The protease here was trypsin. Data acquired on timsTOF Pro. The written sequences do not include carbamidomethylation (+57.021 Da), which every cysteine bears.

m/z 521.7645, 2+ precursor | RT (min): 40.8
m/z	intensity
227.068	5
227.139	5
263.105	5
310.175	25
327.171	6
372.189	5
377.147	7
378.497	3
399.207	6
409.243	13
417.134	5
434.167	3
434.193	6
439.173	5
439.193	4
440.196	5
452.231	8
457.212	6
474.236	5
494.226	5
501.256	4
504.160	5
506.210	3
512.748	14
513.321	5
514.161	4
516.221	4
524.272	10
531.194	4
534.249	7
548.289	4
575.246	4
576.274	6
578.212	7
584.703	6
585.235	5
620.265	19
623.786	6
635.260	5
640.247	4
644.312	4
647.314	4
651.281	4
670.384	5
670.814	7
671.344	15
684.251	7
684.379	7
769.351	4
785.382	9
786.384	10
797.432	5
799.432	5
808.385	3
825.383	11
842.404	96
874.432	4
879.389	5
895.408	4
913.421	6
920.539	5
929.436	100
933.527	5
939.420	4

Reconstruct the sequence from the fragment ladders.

A neutral mass of 1041.514 Da follows from the precursor at m/z 521.7645 with charge 2+.

Take water plus a proton (19.018) as the start and read the y series from the C-terminus:
y2 310.175: +291.157 = tentatively K + Y, order unknown
y3 409.243: +99.068 = V
y4 524.272: +115.029 = D
y5 671.344: +147.072 = F
y6 785.382: +114.038 = N
y7 842.404: +57.022 = G
y8 929.436: +87.032 = S
Step from the last y ion to MH+: 113.09 = L/I

So far the sequence reads LSGNFDV[291.157], with masses in place of the unread parts. Any L could be I.

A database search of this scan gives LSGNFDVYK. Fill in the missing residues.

The gap of 291.157 is YK, calculated 291.158.
Total: 1041.513 Da calculated, 1041.514 Da from the precursor.

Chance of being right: 99%
Labelled peaks: 929.436 is y8, 842.404 is y7, 310.175 is y2, 671.344 is y5, 409.243 is y3, 825.383 is y7-NH3, 524.272 is y4, 785.382 is y6, 377.147 is NFD internal, 327.171 is y5-H2O 2+, 879.389 is b8-NH3, 372.189 is b4, 434.167 is GNFD internal